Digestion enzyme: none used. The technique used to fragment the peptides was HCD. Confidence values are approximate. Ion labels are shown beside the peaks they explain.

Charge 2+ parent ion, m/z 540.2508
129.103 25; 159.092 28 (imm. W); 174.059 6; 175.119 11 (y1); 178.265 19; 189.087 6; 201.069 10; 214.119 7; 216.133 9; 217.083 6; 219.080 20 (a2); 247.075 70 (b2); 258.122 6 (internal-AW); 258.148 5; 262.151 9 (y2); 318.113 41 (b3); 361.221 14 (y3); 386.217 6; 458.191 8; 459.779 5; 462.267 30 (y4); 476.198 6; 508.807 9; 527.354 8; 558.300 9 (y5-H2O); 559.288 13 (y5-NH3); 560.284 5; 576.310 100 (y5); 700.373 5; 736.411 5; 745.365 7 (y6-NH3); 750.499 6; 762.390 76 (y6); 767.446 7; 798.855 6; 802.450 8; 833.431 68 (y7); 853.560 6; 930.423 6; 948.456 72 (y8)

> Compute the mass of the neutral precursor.
The value is 1078.487 Da, the product of (m/z − 1.00728) and 2.

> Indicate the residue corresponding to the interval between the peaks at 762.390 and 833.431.
Measured gap 71.041 versus residue mass 71.037: a match to alanine (A).

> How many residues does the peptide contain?
It has 9 residues.

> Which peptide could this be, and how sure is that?
MDAWNTVSR - 99%

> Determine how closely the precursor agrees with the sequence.
That is an error of +0.4 ppm, since the calculated m/z is 540.2506.

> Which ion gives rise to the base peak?
The ion observed at m/z 576.310 is y5. It represents the last 5 residues (NTVSR), charge 1+.